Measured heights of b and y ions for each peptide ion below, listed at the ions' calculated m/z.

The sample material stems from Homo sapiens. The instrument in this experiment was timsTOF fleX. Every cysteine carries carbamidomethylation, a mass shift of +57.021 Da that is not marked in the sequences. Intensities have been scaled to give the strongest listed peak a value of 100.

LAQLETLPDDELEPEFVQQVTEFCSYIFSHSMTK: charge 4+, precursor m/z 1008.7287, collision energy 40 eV
313.187 29 b3
426.271 37 b4
555.314 71 b5
656.361 60 b6
690.324 54 y6
769.445 100 b7
818.860 54 y13²⁺
837.392 37 y7
866.498 20 b8
869.384 57 y14²⁺
918.918 44 y15²⁺
950.476 34 y8
982.948 27 y16²⁺
1046.977 46 y17²⁺
1096.511 44 y18²⁺
1096.552 29 b10
1170.045 61 y19²⁺
1225.595 15 b11
1283.093 55 y21²⁺
1338.679 31 b12
1347.614 36 y22²⁺
1360.602 7 y11
1467.721 19 b13
1468.678 29 y24²⁺

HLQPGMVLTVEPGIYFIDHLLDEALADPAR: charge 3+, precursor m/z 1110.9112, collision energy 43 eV
379.209 71 b3
664.324 83 b6
713.394 59 y7
1063.549 49 y19²⁺
1070.548 33 y10
1131.093 67 b20²⁺
1476.762 100 y27²⁺
1494.762 94 b27²⁺

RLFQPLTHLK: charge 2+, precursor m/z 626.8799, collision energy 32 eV
260.197 24 y2
270.192 22 b2
397.256 44 y3
417.261 36 b3
498.303 81 y4
545.319 26 b4
611.388 32 y5
642.372 40 b5
708.440 37 y6
755.456 56 b6
856.504 100 b7
983.567 11 y8
993.563 51 b8
1096.651 38 y9
1106.647 65 b9

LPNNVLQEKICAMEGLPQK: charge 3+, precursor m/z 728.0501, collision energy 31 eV
325.187 55 b3
372.224 39 y3
439.230 56 b4
538.298 44 b5
542.330 85 y5
575.335 43 b10²⁺
651.382 19 b6
655.350 62 b11²⁺
671.372 39 y6
690.869 64 b12²⁺
766.384 47 y13²⁺
779.441 55 b7
802.413 53 y7
820.910 81 b14²⁺
822.926 48 y14²⁺
872.460 58 y15²⁺
873.450 39 y8
905.963 100 b16²⁺
908.484 26 b8
954.490 52 b17²⁺
1018.519 86 b18²⁺
1033.480 64 y9

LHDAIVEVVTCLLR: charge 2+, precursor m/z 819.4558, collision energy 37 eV
251.150 69 b2
437.214 54 b4
550.298 66 b5
561.318 96 y4
649.367 67 b6
662.365 100 y5
761.434 65 y6
778.409 81 b7
860.502 64 y7
877.478 46 b8
976.546 63 b9
989.545 58 y8
1088.613 64 y9
1201.697 57 y10
1387.761 49 y12

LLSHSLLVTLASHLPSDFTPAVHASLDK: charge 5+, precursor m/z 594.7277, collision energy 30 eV
262.140 43 y2
375.224 41 y3
385.214 56 y7²⁺
451.266 30 b4
462.256 37 y4
469.259 57 y9²⁺
482.795 39 b9²⁺
519.783 61 y10²⁺
533.293 79 y5
538.298 76 b5
651.382 73 b6
670.352 6 y6
686.901 58 b13²⁺
694.346 41 y13²⁺
742.873 69 y14²⁺
764.466 44 b7
769.420 100 y7
840.457 18 y8
863.535 30 b8
892.999 70 b17²⁺
911.460 57 y17²⁺
937.510 6 y9
964.583 39 b9
1038.558 34 y10
1387.685 48 y13
1484.738 26 y14

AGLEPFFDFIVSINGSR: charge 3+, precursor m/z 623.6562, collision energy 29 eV
242.150 62 b3
371.193 33 b4
433.215 46 y4
546.299 100 y5
615.314 26 b6
633.331 85 y6
701.362 28 y12²⁺
732.400 64 y7
749.888 97 y13²⁺
762.382 78 b7
877.409 73 b8
992.552 44 y9
1024.477 62 b9
1107.579 23 y10
1137.562 86 b10

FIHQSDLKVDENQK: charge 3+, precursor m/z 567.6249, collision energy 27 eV
487.269 100 y8²⁺
518.257 27 y4
534.795 71 b9²⁺
633.284 49 y5
652.328 88 y11²⁺
720.857 39 y12²⁺
728.336 56 b6
732.352 71 y6
777.400 48 y13²⁺
841.420 52 b7
1175.590 50 y10

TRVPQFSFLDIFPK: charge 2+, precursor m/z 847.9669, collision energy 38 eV
391.234 100 y3
504.318 66 y4
729.404 56 b6
963.505 87 b8
1076.589 10 b9
1191.616 10 b10
1304.700 61 b11
1338.709 9 y11
1451.768 51 b12

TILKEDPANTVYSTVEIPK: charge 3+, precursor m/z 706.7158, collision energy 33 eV
357.250 29 y3
434.742 18 b8²⁺
468.755 35 y8²⁺
486.292 31 y4
491.764 7 b9²⁺
518.290 12 y9²⁺
542.288 73 b10²⁺
568.814 26 y10²⁺
585.361 22 y5
591.822 30 b11²⁺
686.408 40 y6
700.388 20 b6
709.880 29 y13²⁺
716.870 29 b13²⁺
773.440 37 y7
797.440 19 b7
868.477 64 b8
895.962 25 y16²⁺
936.504 100 y8
952.504 27 y17²⁺
982.520 31 b9
1035.572 15 y9
1083.568 14 b10
1136.620 20 y10
1182.636 17 b11
1533.780 19 y14

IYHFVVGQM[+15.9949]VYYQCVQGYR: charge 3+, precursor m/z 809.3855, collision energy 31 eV
338.182 29 y2
395.204 26 y3
455.714 36 y7²⁺
472.753 41 b8²⁺
523.262 49 y4
537.245 31 y8²⁺
546.271 50 b9²⁺
595.805 32 b10²⁺
618.777 42 y9²⁺
622.331 36 y5
660.350 44 b5
677.337 41 b11²⁺
758.868 43 b12²⁺
759.419 40 b6
782.361 32 y6
816.440 19 b7
822.898 31 b13²⁺
834.369 35 y13²⁺
883.903 100 y14²⁺
902.913 24 b14²⁺
910.420 21 y7
944.499 11 b8
952.447 15 b15²⁺
1016.476 27 b16²⁺
1044.987 23 b17²⁺
1073.483 25 y8
1075.501 18 y17²⁺
1091.534 5 b9
1236.547 36 y9
1353.666 6 b11

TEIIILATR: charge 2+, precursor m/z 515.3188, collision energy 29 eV
231.098 14 b2
276.167 23 y2
344.182 41 b3
347.204 12 y3
457.266 12 b4
460.288 40 y4
570.350 15 b5
573.372 100 y5
683.434 7 b6
686.456 99 y6
799.540 97 y7
928.583 2 y8

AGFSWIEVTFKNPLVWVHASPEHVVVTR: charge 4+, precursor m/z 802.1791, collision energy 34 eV
276.134 60 b3
363.166 40 b4
474.303 64 y4
549.246 65 b5
573.372 47 y5
616.331 75 y11²⁺
633.830 100 b11²⁺
662.330 64 b6
665.865 79 y12²⁺
690.851 79 b12²⁺
739.377 79 b13²⁺
758.905 70 y13²⁺
791.372 45 b7
795.919 59 b14²⁺
808.439 56 y14²⁺
845.454 49 b15²⁺
890.441 55 b8
913.507 59 y16²⁺
936.526 46 y8
970.529 87 y17²⁺
1023.558 83 y9
1208.168 45 y21²⁺
1248.639 56 b22²⁺
1266.652 11 b11

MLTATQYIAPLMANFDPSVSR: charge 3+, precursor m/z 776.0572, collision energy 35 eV
417.217 100 b4
545.304 49 y5
562.264 76 y10²⁺
660.331 35 y6
667.332 43 y12²⁺
702.851 66 y13²⁺
807.400 37 y7
809.386 17 b7
921.442 44 y8
922.470 32 b8
992.480 39 y9
993.507 39 b9
1041.520 49 y19²⁺
1203.644 10 b11